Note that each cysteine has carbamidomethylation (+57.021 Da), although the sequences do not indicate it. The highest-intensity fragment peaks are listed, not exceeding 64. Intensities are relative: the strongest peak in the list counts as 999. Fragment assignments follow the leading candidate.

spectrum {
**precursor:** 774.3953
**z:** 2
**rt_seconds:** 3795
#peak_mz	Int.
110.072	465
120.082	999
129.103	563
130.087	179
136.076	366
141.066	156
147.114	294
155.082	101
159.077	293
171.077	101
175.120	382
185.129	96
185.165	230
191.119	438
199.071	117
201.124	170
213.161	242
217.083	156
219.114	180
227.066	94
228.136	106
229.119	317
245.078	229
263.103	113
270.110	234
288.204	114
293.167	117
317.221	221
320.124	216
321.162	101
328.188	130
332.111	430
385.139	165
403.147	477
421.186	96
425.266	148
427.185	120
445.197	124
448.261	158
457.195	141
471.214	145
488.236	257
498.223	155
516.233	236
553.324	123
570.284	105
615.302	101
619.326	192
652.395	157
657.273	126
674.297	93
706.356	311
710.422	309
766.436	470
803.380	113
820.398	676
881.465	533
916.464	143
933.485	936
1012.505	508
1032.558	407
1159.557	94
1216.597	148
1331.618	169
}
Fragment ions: y(9) 933.49, y(8) 820.40, y(1)-H2O 129.10, b(4) 403.15, int SED 332.11, y(10) 1032.56, y(7) 706.36, y(1) 147.11, b(2) 159.08, a(5) 488.24, b(5) 516.23, b(3)-H2O 270.11, y(3) 317.22, y(6) 619.33, y(1)-NH3 130.09, b(4)-H2O 385.14, y(4) 448.26, b(2)-H2O 141.07, b(5)-H2O 498.22, y(9)-NH3 916.46, int DLV 328.19, int SEDL 445.20, y(8)-NH3 803.38, b(6) 615.30
Top candidate: ASEDLVINSGNMGIK
Match confidence: 99%
Lower-ranked matches: none in contention
Modifications: none
Chemical formula: C64H110N18O24S
Calculated monoisotopic mass: 1546.7661 Da
Precursor mass error: +6.4 ppm
Share of listed intensity explained: 44%
Bonds covered: 10 of 14
Precursor neutral mass: 1546.776 Da

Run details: Species in the dataset: Candidatus Kuenenia stuttgartensis and Candidatus Brocadia sapporoensis. Sample details: material: enrichment culture biomass. Proteolysis was carried out with trypsin. The spectra come from Q Exactive, and fragmentation was by HCD.